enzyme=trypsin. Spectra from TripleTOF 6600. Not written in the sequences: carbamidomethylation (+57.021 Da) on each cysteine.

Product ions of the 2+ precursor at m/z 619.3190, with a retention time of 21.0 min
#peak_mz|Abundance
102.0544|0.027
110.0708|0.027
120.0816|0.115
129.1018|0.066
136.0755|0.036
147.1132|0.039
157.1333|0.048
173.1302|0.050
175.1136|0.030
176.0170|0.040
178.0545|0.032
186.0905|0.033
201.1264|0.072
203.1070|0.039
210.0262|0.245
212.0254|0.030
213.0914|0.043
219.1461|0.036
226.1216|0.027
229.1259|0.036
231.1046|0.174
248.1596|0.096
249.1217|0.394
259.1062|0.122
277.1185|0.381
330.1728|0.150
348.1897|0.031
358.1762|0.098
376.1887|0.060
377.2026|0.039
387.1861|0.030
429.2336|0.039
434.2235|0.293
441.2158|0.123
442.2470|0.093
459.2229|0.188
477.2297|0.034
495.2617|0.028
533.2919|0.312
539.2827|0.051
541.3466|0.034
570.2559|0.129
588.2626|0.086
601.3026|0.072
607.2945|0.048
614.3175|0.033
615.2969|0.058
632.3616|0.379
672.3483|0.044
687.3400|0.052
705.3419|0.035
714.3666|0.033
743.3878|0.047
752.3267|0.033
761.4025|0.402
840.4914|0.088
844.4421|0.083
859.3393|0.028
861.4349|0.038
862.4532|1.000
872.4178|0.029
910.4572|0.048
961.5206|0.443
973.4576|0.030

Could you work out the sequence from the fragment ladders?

The 2+ precursor at m/z 619.3190 corresponds to a neutral mass of 1236.623 Da.

Here is the y series, read from the C-terminus and starting from water plus a proton (19.018):
y1 147.1132: +128.0954 = K
y2 248.1596: +101.0464 = T
y3 377.2026: +129.0430 = E
y4 434.2235: +57.0209 = G
y5 533.2919: +99.0684 = V
y6 632.3616: +99.0697 = V
y7 761.4025: +129.0409 = E
y8 862.4532: +101.0507 = T
y9 961.5206: +99.0674 = V
Final y -> MH+: 276.11 = a gap that may be E + F (this step gives no order)

b ions: N-terminus first, starting mass one proton (1.007):
b2 277.1185: +276.1112 = a gap that may be E + F (this step gives no order)
b3 376.1887: +99.0702 = V
b4 477.2297: +101.0410 = T
b6 705.3419: +228.1122 = a gap that may be D + L/I, or E + V, or M + P (this step gives no order)
b 861.4349: +156.0930 = a gap that may be R, or G + V (this step gives no order)
Remainder from the last b ion to MH+ minus water: 358.19 = a gap (residues unknown)

From these steps alone: [276.1112 Da]VTEVVGETK.

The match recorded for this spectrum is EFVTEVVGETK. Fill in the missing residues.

The gap of 276.1112 is EF, calculated 276.111.
Its calculated mass is 1236.624 Da, and the precursor gives 1236.623.

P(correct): 0.99
Explained peaks: 102.0544 -> a1; 120.0816 -> F immonium; 129.1018 -> y1-18; 147.1132 -> y1; 248.1596 -> y2; 249.1217 -> a2; 259.1062 -> b2-18; 277.1185 -> b2; 348.1897 -> a3; 358.1762 -> b3-18; 376.1887 -> b3; 377.2026 -> y3; 387.1861 -> internal-VGET; 429.2336 -> internal-VTEV; 434.2235 -> y4; 459.2229 -> b4-18; 477.2297 -> b4; 533.2919 -> y5; 588.2626 -> b5-18; 632.3616 -> y6; 687.3400 -> b6-18; 705.3419 -> b6; 743.3878 -> y7-18; 761.4025 -> y7; 844.4421 -> y8-18; 861.4349 -> b8; 862.4532 -> y8; 961.5206 -> y9